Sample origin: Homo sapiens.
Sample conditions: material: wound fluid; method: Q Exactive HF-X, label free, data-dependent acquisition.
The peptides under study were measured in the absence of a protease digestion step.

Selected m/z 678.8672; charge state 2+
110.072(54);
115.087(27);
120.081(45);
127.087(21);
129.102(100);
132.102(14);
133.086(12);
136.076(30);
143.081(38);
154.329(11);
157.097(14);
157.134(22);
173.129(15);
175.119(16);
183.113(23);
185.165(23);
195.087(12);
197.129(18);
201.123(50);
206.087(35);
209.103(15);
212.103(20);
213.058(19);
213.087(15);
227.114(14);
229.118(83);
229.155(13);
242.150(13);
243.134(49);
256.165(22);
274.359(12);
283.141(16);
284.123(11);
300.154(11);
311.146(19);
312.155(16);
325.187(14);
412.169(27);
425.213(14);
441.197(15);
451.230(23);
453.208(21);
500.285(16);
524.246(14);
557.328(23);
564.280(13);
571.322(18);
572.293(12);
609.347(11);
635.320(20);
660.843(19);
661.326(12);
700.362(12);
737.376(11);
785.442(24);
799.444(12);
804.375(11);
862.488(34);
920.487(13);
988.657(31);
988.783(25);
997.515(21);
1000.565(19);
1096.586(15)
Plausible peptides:
1. VESEIKVPDVEL - 0.99
PTMs: none | Calculated mass: 1355.7184 Da | Precursor mass error: +1.1 ppm | Explained intensity: 19% | Species: Homo sapiens | Neutral mass: 1355.720 Da
Identified fragments:
mz,ion
132.102,y1
572.293,y5
229.118,b2
785.442,b7
997.515,b9
1096.586,b10
243.134,y2-H2O
201.123,a2